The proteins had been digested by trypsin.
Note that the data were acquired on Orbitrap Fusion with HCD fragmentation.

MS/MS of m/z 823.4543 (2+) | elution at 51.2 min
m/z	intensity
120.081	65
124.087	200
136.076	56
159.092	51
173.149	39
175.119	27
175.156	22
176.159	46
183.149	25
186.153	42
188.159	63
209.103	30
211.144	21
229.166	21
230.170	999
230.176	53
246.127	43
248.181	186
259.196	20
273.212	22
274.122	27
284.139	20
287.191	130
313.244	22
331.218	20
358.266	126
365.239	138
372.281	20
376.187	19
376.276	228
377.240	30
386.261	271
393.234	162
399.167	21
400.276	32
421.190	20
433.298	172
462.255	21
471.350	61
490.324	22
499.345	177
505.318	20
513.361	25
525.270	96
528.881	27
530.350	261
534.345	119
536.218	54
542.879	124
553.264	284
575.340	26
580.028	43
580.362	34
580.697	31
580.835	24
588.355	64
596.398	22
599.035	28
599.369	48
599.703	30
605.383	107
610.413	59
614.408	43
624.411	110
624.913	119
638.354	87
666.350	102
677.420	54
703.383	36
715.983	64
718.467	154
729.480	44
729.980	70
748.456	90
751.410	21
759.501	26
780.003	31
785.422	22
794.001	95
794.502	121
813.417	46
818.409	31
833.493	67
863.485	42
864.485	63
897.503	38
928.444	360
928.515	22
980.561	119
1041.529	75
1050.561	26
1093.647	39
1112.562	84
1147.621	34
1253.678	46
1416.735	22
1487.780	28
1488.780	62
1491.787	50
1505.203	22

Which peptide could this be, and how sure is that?
(tmt)-YC(cam)IFDLATGK(tmt)
Certainty: 0.99
Competing matches: none in contention

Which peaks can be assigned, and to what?
376.276 [y1 +K(tmt)]; 433.298 [y2 +G]; 534.345 [y3 +T]; 605.383 [y4 +A]; 718.467 [y5 +L]; 833.493 [y6 +D]; 980.561 [y7 +F]; 1093.647 [y8 +I]; 1253.678 [y9 +C(cam)]; 393.234 [b1 +(tmt)-Y]; 553.264 [b2 +C(cam)]; 666.350 [b3 +I]; 813.417 [b4 +F]; 928.444 [b5 +D]; 1041.529 [b6 +L]; 1112.562 [b7 +A]; 358.266 [y1-H2O]; 588.355 [y4-NH3]; 365.239 [a1]; 525.270 [a2]; 638.354 [a3]; 785.422 [a4]; 376.187 [internal-IFD]; 421.190 [internal-C(cam)IF]; 536.218 [internal-C(cam)IFD]; 120.081 [immonium F]; 136.076 [immonium Y]; 230.170 [intact tag]